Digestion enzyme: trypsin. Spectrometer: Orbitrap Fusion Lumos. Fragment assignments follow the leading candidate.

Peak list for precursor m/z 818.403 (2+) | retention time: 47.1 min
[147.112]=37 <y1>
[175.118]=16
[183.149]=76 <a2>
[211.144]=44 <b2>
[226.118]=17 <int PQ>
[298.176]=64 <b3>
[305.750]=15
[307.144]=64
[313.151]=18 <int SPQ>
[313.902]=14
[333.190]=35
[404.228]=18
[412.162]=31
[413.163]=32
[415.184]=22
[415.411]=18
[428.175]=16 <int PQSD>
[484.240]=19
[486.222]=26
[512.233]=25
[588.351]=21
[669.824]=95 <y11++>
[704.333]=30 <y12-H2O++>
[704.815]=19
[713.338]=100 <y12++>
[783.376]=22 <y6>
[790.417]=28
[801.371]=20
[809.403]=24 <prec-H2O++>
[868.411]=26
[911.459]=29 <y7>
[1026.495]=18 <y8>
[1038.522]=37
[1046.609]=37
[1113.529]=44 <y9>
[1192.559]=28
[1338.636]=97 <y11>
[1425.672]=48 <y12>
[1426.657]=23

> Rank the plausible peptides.
PISPQSDKFC(+57.02)ETVK
Match probability: 0.99
Alternatives: none

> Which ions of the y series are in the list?
y1, y6, y7, y8, y9, y11 and y12.

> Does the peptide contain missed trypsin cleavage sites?
No cut occurred after K8, so the count is 1.

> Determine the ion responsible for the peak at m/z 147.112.
The peak at m/z 147.112 comes from y1, that is, the last residue (K), charge 1+.